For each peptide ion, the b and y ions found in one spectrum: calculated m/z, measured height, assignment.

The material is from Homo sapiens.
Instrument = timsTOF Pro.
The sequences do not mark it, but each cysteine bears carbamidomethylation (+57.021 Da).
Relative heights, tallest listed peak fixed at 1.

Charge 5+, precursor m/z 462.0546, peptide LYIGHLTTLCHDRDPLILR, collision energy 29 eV
```text
441.780 (0.667) = y(7)^2
514.371 (0.614) = y(4)
567.823 (0.595) = y(9)^2
611.424 (0.386) = y(5)
647.838 (0.614) = y(10)^2
704.380 (0.588) = y(11)^2
726.451 (0.373) = y(6)
754.904 (0.627) = y(12)^2
805.428 (0.451) = y(13)^2
861.970 (1.000) = y(14)^2
899.499 (0.242) = b(8)
```

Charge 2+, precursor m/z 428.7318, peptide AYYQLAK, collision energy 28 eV
```text
218.150 (0.474) = y(2)
331.234 (0.440) = y(3)
459.293 (0.407) = y(4)
526.230 (0.545) = b(4)
622.356 (1.000) = y(5)
710.351 (0.550) = b(6)
785.419 (0.641) = y(6)
```

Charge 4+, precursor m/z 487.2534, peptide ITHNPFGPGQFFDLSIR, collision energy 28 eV
```text
352.198 (0.734) = b(3)
466.241 (0.391) = b(4)
488.319 (0.555) = y(4)
525.262 (0.875) = b(10)^2
563.294 (0.539) = b(5)
603.346 (1.000) = y(5)
710.362 (0.789) = b(6)
750.414 (0.766) = y(6)
767.383 (0.961) = b(7)
897.483 (0.188) = y(7)
1049.516 (0.234) = b(10)
1082.563 (0.500) = y(9)
```

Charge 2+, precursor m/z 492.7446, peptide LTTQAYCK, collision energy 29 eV
```text
307.143 (0.409) = y(2)
470.207 (0.332) = y(3)
541.244 (0.534) = y(4)
669.302 (0.534) = y(5)
770.350 (0.404) = y(6)
871.398 (1.000) = y(7)
```

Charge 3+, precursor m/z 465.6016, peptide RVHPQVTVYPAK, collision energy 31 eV
```text
315.203 (1.000) = y(3)
393.236 (0.834) = b(3)
409.735 (0.669) = b(7)^2
478.266 (0.657) = y(4)
490.288 (0.169) = b(4)
577.334 (0.839) = y(5)
618.347 (0.403) = b(5)
678.382 (0.439) = y(6)
717.415 (0.133) = b(6)
917.532 (0.411) = b(8)
1080.595 (0.302) = b(9)
```

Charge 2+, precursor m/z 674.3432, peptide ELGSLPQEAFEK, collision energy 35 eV
```text
300.155 (0.729) = b(3)
387.187 (0.800) = b(4)
423.224 (0.793) = y(3)
494.261 (0.500) = y(4)
623.304 (0.536) = y(5)
725.383 (0.079) = b(7)
751.362 (0.471) = y(6)
848.415 (1.000) = y(7)
925.463 (0.428) = b(9)
961.499 (0.650) = y(8)
1048.531 (0.064) = y(9)
1105.552 (0.729) = y(10)
```

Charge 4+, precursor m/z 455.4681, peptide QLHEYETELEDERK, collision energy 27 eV
```text
379.209 (0.085) = b(3)
395.209 (0.439) = y(6)^2
432.257 (0.443) = y(3)
508.251 (0.289) = b(4)
547.283 (0.248) = y(4)
671.315 (0.524) = b(5)
676.326 (1.000) = y(5)
789.410 (0.524) = y(6)
918.453 (0.398) = y(7)
1030.448 (0.301) = b(8)
```

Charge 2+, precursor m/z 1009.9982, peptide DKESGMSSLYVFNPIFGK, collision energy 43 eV
```text
460.204 (0.529) = b(4)
561.340 (0.990) = y(5)
675.382 (0.586) = y(6)
735.298 (0.885) = b(7)
822.451 (1.000) = y(7)
935.414 (0.471) = b(9)
1371.731 (0.846) = y(12)
```

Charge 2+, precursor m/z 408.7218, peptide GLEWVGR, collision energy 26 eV
```text
232.140 (0.643) = y(2)
300.155 (0.468) = b(3)
331.209 (0.833) = y(3)
486.235 (1.000) = b(4)
517.288 (0.341) = y(4)
646.331 (0.960) = y(5)
```

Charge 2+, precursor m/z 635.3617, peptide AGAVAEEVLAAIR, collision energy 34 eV
```text
200.103 (0.385) = b(3)
288.203 (0.698) = y(2)
299.171 (0.719) = b(4)
359.240 (0.427) = y(3)
430.277 (0.396) = y(4)
543.361 (0.781) = y(5)
628.294 (0.349) = b(7)
642.430 (0.427) = y(6)
727.362 (0.302) = b(8)
771.472 (0.844) = y(7)
840.446 (0.448) = b(9)
900.515 (0.537) = y(8)
971.552 (1.000) = y(9)
1070.620 (0.312) = y(10)
1198.679 (0.349) = y(12)
```